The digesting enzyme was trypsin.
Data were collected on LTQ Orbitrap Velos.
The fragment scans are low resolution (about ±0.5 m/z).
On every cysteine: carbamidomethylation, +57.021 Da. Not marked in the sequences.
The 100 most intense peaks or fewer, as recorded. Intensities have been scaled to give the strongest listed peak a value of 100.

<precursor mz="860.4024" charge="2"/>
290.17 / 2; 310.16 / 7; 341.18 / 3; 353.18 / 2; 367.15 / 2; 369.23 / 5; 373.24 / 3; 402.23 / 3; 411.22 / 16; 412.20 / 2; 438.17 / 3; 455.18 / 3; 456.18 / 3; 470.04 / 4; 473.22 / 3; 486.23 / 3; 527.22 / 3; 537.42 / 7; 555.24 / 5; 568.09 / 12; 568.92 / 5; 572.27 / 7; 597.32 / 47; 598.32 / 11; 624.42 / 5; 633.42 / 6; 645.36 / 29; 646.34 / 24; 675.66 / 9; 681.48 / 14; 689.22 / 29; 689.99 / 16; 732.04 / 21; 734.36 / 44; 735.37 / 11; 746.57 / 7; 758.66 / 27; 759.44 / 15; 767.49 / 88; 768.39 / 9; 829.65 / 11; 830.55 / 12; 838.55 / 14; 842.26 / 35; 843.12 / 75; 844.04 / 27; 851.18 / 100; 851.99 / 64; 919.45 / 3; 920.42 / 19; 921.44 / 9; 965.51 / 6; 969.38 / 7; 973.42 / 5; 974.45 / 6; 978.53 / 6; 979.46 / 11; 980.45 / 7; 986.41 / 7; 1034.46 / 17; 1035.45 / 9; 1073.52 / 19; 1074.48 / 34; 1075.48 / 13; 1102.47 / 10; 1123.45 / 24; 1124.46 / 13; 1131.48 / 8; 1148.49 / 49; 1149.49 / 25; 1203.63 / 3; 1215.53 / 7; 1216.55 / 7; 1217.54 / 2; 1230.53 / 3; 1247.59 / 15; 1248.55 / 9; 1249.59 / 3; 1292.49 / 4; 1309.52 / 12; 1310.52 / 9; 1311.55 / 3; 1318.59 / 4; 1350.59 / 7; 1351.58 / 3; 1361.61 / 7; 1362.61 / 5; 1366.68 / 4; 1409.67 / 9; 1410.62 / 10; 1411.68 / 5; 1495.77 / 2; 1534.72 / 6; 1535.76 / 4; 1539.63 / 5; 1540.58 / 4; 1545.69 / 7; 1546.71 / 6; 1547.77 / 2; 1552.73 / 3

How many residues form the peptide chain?
14 residues in total.

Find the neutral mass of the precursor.
1718.790 Da, the result of (m/z minus 1.00728) times 2.

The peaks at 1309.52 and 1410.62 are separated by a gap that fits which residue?
The gap amounts to 101.10; the matching residue is threonine (T) at residue mass 101.05.

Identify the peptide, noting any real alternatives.
- ADATNVNNWHWTER[Label:13C(6)] (high)

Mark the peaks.
310.16 -> y2, 411.22 -> y3, 597.32 -> y4, 734.36 -> y5, 920.42 -> y6, 1034.46 -> y7, 1148.49 -> y8, 1247.59 -> y9, 624.42 -> y9++, 1361.61 -> y10, 681.48 -> y10++, 732.04 -> y11++, 767.49 -> y12++, 473.22 -> b5, 572.27 -> b6, 986.41 -> b9, 1123.45 -> b10, 1309.52 -> b11, 1410.62 -> b12, 1539.63 -> b13, 1131.48 -> y8-NH3, 1230.53 -> y9-NH3, 341.18 -> b4-H2O, 455.18 -> b5-H2O, 456.18 -> b5-NH3, 555.24 -> b6-NH3, 969.38 -> b9-NH3, 1292.49 -> b11-NH3, 851.18 -> parent-H2O++, 412.20 -> y3 iso1, 598.32 -> y4 iso1, 735.37 -> y5 iso1, 921.44 -> y6 iso1, 1035.45 -> y7 iso1, 1124.46 -> b10 iso1, 1149.49 -> y8 iso1, 1248.55 -> y9 iso1, 1310.52 -> b11 iso1, 1362.61 -> y10 iso1, 1411.68 -> b12 iso1, 1540.58 -> b13 iso1

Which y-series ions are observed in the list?
y2, y3, y4, y5, y6, y7, y8, y9, y10, y11 and y12.

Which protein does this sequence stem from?
Activator of 90 kDa heat shock protein ATPase homolog 1 (AHSA1, O95433), residues 17 to 30.

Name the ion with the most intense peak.
m/z 851.18 = parent-H2O++; the whole peptide after loss of water.